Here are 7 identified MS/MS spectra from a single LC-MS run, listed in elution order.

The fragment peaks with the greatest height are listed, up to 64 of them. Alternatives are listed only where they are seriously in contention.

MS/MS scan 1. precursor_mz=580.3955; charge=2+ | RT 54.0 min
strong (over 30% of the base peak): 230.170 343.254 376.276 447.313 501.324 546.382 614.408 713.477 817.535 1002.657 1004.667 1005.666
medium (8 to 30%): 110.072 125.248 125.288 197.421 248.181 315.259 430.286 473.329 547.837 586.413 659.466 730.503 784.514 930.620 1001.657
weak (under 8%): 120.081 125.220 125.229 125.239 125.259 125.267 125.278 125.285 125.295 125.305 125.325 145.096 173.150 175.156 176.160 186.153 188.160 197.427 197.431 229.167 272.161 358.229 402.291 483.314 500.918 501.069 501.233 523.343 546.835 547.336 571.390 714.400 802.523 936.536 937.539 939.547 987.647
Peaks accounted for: y1 = 376.276; y2 = 447.313; y3 = 546.382; y4 = 659.466; y5 = 730.503; y6 = 817.535; b1 = 343.254; b2 = 430.286; b3 = 501.324; b4 = 614.408; b5 = 713.477; b6 = 784.514; b3-H2O = 483.314; a1 = 315.259; a2 = 402.291; a3 = 473.329; a4 = 586.413; prec-H2O++ = 571.390; int SAI = 272.161; cleaved tag = 230.170
Matches:
* [+229.1629]-LSAIVAK[+229.1629] - 99%
Mods: a TMT 6/10/11-plex tag on the N-terminus and a TMT 6/10/11-plex tag on K7
Calculated monoisotopic mass: 1158.7742 Da
Bonds covered: 6 of 6
Precursor neutral mass: 1158.776 Da

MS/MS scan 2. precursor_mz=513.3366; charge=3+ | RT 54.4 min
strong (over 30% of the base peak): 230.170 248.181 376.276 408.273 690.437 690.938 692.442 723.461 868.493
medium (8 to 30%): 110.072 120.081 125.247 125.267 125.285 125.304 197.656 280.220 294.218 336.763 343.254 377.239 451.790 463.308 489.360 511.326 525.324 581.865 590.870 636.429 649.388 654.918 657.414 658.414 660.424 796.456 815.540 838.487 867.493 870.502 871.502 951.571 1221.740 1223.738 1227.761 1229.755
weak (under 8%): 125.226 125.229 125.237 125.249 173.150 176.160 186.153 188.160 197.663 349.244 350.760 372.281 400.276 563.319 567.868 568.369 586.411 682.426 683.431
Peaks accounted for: y1 = 376.276; y2 = 489.360; y3 = 636.429; y4 = 723.461; y5 = 838.487; y6 = 951.571; b1++ = 294.218; b2++ = 350.760; b3 = 815.540; b3++ = 408.273; b4++ = 451.790; b5++ = 525.324; b6++ = 581.865; Imm-F = 120.081; cleaved tag = 230.170
Matches:
* [+229.1629]-K[+229.1629]LDSFLK[+229.1629] - 85%
* [+229.1629]-K[+229.1629]IDSFLK[+229.1629] - 10%
I/L variants: identical fragment masses.
Mods: a TMT 6/10/11-plex tag on the N-terminus, a TMT 6/10/11-plex tag on K1 and a TMT 6/10/11-plex tag on K7
Calculated monoisotopic mass: 1536.9848 Da
Bonds covered: 6 of 6
Precursor neutral mass: 1536.988 Da

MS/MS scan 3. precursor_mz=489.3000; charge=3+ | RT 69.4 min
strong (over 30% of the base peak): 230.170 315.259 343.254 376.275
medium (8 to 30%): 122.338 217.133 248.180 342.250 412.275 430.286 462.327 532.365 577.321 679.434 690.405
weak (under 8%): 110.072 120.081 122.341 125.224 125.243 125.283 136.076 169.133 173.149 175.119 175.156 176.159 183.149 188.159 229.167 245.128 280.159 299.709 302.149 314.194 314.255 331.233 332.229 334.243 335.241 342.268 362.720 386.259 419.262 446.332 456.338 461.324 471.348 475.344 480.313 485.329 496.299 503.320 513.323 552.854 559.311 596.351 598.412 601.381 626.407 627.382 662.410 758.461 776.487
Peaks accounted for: y1 = 376.275; y2 = 475.344; y3 = 532.365; y4 = 679.434; y5 = 776.487; b1 = 343.254; b2 = 430.286; b3 = 577.321; b4 = 690.405; y4-NH3 = 662.410; b2-H2O = 412.275; b3-CH4SO = 513.323; b3-H2O = 559.311; b4-CH4SO = 626.407; a1 = 315.259; int PF-CO = 217.133; int PF = 245.128; int PFG = 302.149; Imm-F = 120.081; cleaved tag = 230.170
Matches:
* [+229.1629]-ISM[+15.9949]LPFGVK[+229.1629] - 99%
Mods: a TMT 6/10/11-plex tag on the N-terminus, oxidation on M3 and a TMT 6/10/11-plex tag on K9
Calculated monoisotopic mass: 1464.8780 Da
Bonds covered: 8 of 8
Precursor neutral mass: 1464.878 Da

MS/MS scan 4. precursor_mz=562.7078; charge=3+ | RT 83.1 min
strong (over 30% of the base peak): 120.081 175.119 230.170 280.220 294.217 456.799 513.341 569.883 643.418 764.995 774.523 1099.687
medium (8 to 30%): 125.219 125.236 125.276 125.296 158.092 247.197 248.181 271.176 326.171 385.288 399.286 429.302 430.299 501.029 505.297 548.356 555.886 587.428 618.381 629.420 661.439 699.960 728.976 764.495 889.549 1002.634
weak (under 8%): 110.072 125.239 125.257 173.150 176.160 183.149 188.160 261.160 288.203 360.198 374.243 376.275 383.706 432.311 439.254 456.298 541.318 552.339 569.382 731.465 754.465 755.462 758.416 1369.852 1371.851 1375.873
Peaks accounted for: y1 = 175.119; y2 = 288.203; y4 = 548.356; y5 = 661.439; y6 = 774.523; y7 = 889.549; y8 = 1002.634; y9 = 1099.687; b1 = 587.428; b1++ = 294.217; b3++ = 399.286; b4++ = 456.799; b5++ = 513.341; b6++ = 569.883; b7++ = 643.418; b8++ = 699.960; y1-NH3 = 158.092; y2-NH3 = 271.176; int LF = 261.160; int PLD = 326.171; int LLF = 374.243; int PLDL = 439.254; int PLDLL = 552.339; Imm-F = 120.081; cleaved tag = 230.170
Matches:
* [+229.1629]-K[+229.1629]PLDLLFLLR - 99%
Mods: a TMT 6/10/11-plex tag on the N-terminus and a TMT 6/10/11-plex tag on K1
Calculated monoisotopic mass: 1685.1009 Da
Bonds covered: 9 of 9
Precursor neutral mass: 1685.102 Da

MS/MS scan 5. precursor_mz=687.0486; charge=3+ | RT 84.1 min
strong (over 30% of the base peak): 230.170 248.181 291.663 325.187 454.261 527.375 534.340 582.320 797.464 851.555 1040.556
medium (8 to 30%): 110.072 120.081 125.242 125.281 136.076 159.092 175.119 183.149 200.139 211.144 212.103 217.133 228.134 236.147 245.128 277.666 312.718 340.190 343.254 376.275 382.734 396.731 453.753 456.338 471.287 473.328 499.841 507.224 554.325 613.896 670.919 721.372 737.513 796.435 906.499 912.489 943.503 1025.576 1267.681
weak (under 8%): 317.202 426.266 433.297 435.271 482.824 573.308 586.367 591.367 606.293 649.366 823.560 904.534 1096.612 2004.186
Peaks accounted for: y1 = 175.119; y3 = 435.271; y4 = 534.340; y5 = 649.366; y5++ = 325.187; y6 = 796.435; y7 = 943.503; y8 = 1040.556; y10 = 1267.681; b1 = 317.202; b2 = 454.261; b3 = 582.320; b3++ = 291.663; b4++ = 340.190; b5++ = 396.731; b6 = 906.499; b6++ = 453.753; a2 = 426.266; a3 = 554.325; int PI-CO = 183.149; int IN-CO = 200.139; int PI = 211.144; int PF-CO = 217.133; int IN = 228.134; int PF = 245.128; int PFFD = 507.224; int PFFDV = 606.293; Imm-H = 110.072; Imm-F = 120.081; cleaved tag = 230.170
Matches:
* [+229.1629]-SHQPINIPFFDVFLR - 99%
Mods: a TMT 6/10/11-plex tag on the N-terminus
Calculated monoisotopic mass: 2058.1254 Da
Bonds covered: 13 of 14
Precursor neutral mass: 2058.124 Da

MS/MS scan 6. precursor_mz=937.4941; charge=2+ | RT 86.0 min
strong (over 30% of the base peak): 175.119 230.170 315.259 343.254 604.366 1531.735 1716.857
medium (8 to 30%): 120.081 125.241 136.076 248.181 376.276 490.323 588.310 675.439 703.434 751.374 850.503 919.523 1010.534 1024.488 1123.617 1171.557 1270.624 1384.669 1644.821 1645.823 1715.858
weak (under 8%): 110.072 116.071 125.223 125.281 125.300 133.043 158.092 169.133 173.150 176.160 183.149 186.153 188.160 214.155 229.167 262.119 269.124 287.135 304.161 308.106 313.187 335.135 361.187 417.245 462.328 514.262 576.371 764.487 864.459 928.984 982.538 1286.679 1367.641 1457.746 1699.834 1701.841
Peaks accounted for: y1 = 175.119; y2 = 304.161; y3 = 417.245; y5 = 588.310; y6 = 751.374; y7 = 864.459; y8 = 1024.488; y9 = 1171.557; y10 = 1270.624; y11 = 1384.669; y12 = 1531.735; b1 = 343.254; b2 = 490.323; b3 = 604.366; b4 = 703.434; b5 = 850.503; b6 = 1010.534; b7 = 1123.617; b8 = 1286.679; b10 = 1457.746; y1-NH3 = 158.092; y2-NH3 = 287.135; y4-NH3 = 514.262; y11-NH3 = 1367.641; a1 = 315.259; a2 = 462.328; a3 = 576.371; a4 = 675.439; a6 = 982.538; prec-NH3++ = 928.984; int FN = 262.119; int FC[+57.0215] = 308.106; int YGN = 335.135; int FNV = 361.187; Imm-F = 120.081; Imm-C(cam) = 133.043; Imm-Y = 136.076; cleaved tag = 230.170
Matches:
* [+229.1629]-LFNVFC[+57.0215]LYGNIER - 99%
Mods: a TMT 6/10/11-plex tag on the N-terminus and carbamidomethylation on C6
Calculated monoisotopic mass: 1872.9759 Da
Bonds covered: 11 of 12
Precursor neutral mass: 1872.974 Da

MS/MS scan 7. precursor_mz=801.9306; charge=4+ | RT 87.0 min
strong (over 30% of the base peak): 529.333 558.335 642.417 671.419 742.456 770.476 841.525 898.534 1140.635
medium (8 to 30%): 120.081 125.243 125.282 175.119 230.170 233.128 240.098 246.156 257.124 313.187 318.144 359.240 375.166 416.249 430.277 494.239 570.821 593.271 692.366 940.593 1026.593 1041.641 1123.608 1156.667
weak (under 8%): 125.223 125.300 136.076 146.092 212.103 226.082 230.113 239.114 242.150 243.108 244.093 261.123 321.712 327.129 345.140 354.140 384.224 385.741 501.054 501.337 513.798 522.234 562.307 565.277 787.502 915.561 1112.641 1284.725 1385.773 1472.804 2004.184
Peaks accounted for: y1 = 175.119; y2 = 246.156; y3 = 359.240; y4 = 430.277; y5 = 558.335; y6 = 671.419; y7 = 742.456; y8 = 841.525; y9 = 940.593; y10 = 1041.641; y11 = 1156.667; y12 = 1284.725; y13 = 1385.773; y14 = 1472.804; b1 = 416.249; b2 = 529.333; b3 = 642.417; b4 = 770.476; b5 = 898.534; b6 = 1026.593; b7 = 1140.635; b7-NH3 = 1123.608; a2 = 501.337; a7 = 1112.641; int NP = 212.103; int TQ = 230.113; int PY-CO = 233.128; int IQ = 242.150; int QN = 243.108; int QD = 244.093; int QQ = 257.124; int PY = 261.123; int ALQ = 313.187; int PYG = 318.144; int TQD-H2O = 327.129; int TQD = 345.140; int NPY = 375.166; int ALQA = 384.224; int PYGGF = 522.234; int PYGGFA = 593.271; Imm-F = 120.081; Imm-Y = 136.076; cleaved tag = 230.170
Matches:
* [+229.1629]-WLIQQQNPYGGFASTQDTVVALQALAR - 99%
Mods: a TMT 6/10/11-plex tag on the N-terminus
Calculated monoisotopic mass: 3203.6930 Da
Bonds covered: 21 of 26
Precursor neutral mass: 3203.693 Da

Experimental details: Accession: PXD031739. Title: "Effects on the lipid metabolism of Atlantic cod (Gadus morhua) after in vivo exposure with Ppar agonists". This sample is of Gadus morhua origin. Juvenile male Atlantic cod were injected with the Ppar agonists WY-14,643 or GW501516 at low and high dose, or with solvent control. Liver proteomics with TMT 10-plex labelling was used to study effects on lipid metabolism. Sample details: material: liver. Proteolysis: trypsin. The fragmentation method was HCD, and the measurements were made on Q Exactive.